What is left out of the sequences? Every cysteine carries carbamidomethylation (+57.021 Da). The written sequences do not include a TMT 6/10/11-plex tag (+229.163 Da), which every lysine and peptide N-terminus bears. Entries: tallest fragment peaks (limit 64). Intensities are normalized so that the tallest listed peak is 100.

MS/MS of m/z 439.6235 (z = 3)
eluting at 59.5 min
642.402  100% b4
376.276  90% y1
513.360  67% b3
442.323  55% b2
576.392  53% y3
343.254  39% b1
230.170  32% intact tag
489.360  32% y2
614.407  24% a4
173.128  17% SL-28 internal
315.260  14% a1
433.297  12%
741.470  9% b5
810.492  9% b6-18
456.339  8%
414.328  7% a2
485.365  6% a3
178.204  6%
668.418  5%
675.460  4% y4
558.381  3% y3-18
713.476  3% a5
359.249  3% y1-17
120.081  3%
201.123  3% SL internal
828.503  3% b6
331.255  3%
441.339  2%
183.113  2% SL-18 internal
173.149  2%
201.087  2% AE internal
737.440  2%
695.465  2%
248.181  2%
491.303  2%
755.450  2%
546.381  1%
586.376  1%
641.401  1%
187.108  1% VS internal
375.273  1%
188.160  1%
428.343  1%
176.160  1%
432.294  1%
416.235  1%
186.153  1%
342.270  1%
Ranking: {"LVAEVSLK": "very strong, 99%"}
Chemical formula: C55[13C]8H111N11[15N]2O16
Calculated monoisotopic mass: 1315.8481 Da
Protein: Protein-glutamine gamma-glutamyltransferase 2 (Tgm2, P21981)
Location: 602-609
Organism: Mus musculus
Precursor neutral mass: 1315.849 Da

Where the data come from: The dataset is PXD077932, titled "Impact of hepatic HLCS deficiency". Species sampled: Mus musculus. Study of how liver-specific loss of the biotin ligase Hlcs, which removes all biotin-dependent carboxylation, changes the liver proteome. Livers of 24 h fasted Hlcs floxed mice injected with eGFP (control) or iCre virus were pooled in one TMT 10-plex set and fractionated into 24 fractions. The sample: run type: fraction series; material: liver; genotype: Hlcs floxed; time: 24 h fasted; tmt mix: eGFP-injected control and iCre-injected Hlcs liver knockout; fraction: 10. Proteins were proteolysed with trypsin. Spectra were acquired by HCD fragmentation; the instrument was Orbitrap Fusion Lumos.